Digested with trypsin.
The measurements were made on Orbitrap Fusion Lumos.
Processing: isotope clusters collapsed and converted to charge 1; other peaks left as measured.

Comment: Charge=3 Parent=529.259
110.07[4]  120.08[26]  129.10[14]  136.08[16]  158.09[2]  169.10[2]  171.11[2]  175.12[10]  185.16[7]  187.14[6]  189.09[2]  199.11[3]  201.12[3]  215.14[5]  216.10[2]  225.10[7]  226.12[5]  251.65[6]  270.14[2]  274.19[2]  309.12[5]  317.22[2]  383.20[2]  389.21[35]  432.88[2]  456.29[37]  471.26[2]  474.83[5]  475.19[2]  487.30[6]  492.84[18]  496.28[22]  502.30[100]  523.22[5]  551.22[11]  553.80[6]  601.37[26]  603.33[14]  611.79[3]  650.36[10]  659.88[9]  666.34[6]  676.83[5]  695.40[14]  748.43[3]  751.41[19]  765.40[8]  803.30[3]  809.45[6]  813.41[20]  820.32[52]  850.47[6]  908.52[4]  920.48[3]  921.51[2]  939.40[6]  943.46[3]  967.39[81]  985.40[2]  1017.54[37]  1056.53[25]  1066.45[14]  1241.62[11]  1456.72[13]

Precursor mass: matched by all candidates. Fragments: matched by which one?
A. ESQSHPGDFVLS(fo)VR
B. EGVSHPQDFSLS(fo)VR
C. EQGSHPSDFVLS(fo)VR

A = ESQSHPGDFVLS(fo)VR.

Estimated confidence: strong
What each peak is: 110.07 immonium H, 120.08 immonium F, 158.09 y_1-NH3+, 175.12 y_1+, 189.09 a_2+, 216.10 internal SQ, 225.10 internal SH, 251.65 y_4++, 274.19 y_2+, 389.21 y_3+, 502.30 y_4+, 551.22 b_5-H2O+, 601.37 y_5+, 676.83 y_12-NH3++, 748.43 y_6+, 820.32 b_8-H2O+, 920.48 y_8+, 967.39 b_9-H2O+, 985.40 b_9+, 1017.54 y_9+, 1066.45 b_10-H2O+, 1241.62 y_11+, 1456.72 y_13+